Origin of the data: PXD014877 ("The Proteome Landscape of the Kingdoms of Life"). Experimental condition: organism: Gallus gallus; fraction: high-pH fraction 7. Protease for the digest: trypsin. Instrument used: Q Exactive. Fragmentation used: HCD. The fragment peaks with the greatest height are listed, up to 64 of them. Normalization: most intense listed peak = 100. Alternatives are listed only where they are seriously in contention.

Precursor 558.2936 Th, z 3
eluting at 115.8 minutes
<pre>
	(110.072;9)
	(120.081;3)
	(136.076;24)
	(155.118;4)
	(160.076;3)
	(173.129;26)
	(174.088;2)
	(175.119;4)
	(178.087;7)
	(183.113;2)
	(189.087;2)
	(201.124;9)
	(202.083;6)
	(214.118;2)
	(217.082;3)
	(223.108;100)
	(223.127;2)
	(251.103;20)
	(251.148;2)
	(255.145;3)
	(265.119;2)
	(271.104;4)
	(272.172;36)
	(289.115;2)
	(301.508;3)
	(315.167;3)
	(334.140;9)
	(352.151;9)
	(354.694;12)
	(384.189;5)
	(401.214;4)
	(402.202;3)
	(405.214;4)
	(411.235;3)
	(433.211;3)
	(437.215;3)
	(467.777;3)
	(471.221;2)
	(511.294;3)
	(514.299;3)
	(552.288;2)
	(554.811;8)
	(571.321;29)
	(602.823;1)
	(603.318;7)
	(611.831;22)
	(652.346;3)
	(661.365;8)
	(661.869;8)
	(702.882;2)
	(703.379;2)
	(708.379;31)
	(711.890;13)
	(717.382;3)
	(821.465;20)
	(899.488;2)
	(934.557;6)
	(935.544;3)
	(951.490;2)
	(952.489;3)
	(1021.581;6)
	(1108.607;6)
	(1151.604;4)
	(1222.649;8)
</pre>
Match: SYTVNSSILHGIEPR
Confidence in the match: very high, 99%
Modifications: none | Precursor mass error: +0.6 ppm | Explained intensity: 91% | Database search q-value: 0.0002 | Stretches of unproven order: S1-Y2
Fragment annotation: 175.12 = y1, 272.17 = y2, 401.21 = y3, 514.30 = y4, 571.32 = y5, 708.38 = y6, 354.69 = y6^2, 821.47 = y7, 411.24 = y7^2, 934.56 = y8, 467.78 = y8^2, 1021.58 = y9, 511.29 = y9^2, 1108.61 = y10, 554.81 = y10^2, 1222.65 = y11, 611.83 = y11^2, 661.37 = y12^2, 711.89 = y13^2, 251.10 = b2, 352.15 = b3, 255.15 = y2-NH3, 384.19 = y3-NH3, 602.82 = y11-H2O^2, 603.32 = y11-NH3^2, 702.88 = y13-H2O^2, 703.38 = y13-NH3^2, 334.14 = b3-H2O, 433.21 = b4-H2O, 223.11 = a2, 552.29 = p-H2O^3, 173.13 = TV-CO internal, 174.09 = NS-CO internal, 183.11 = TV-H2O internal, 201.12 = TV internal, 202.08 = NS internal, 214.12 = VN internal, 251.15 = LH internal, 265.12 = YT internal, 271.10 = NSS-H2O internal, 289.12 = NSS internal, 315.17 = TVN internal, 402.20 = TVNS internal, 437.22 = HGIE internal, 110.07 = Imm-H, 136.08 = Imm-Y, 661.87 = y12^2 13C